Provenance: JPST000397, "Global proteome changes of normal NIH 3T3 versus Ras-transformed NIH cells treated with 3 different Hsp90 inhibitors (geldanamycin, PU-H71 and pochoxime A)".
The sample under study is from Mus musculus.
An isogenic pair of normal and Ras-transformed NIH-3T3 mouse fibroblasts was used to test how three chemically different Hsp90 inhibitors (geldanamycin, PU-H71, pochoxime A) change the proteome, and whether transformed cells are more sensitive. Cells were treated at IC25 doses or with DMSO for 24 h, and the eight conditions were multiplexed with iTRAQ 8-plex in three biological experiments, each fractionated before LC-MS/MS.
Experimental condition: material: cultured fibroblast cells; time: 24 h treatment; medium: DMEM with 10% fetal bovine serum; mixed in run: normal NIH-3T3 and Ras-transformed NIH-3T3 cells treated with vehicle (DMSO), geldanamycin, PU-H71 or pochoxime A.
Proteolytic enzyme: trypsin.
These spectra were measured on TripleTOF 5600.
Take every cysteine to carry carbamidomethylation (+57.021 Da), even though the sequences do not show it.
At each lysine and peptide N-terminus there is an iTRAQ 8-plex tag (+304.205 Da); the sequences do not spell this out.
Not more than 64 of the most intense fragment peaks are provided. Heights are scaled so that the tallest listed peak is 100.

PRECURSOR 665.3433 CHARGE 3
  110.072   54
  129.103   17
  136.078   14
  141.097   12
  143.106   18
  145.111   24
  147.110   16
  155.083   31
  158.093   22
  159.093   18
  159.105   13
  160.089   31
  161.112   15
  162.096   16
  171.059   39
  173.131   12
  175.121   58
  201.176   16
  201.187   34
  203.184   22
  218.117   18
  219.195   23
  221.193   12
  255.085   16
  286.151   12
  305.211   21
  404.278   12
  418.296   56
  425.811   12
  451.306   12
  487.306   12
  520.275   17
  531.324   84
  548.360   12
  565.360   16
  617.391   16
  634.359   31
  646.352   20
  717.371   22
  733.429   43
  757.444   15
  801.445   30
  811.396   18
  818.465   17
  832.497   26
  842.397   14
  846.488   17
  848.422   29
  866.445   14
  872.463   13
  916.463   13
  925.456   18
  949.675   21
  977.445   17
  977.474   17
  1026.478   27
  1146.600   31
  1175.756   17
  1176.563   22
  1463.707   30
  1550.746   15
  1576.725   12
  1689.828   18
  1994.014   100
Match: IERDAQEMADSLGVR
Assignment confidence: 0.99
Formula: C75[13C]7H140N25[15N]O29S
Calculated monoisotopic mass: 1993.0205 Da
Error: -6.2 ppm
Intensity explained: 38%
Backbone bonds with an ion: 8 of 14
Precursor neutral mass: 1993.008 Da
Stretches of unproven order: E2-D4, A5-Q6, M8-A9, L12-V14
Assignments: 158.093 [y1-17] | 175.121 [y1] | 305.211 [tag ion] | 418.296 [b1] | 531.324 [y5] | 646.352 [y6] | 801.445 [b4-17] | 818.465 [b4] | 848.422 [y8] | 872.463 [b5-17] | 977.474 [y9] | 1146.600 [b7] | 1176.563 [y11] | 1463.707 [b10] | 1550.746 [b11] | 1576.725 [y14] | 1994.014 [parent]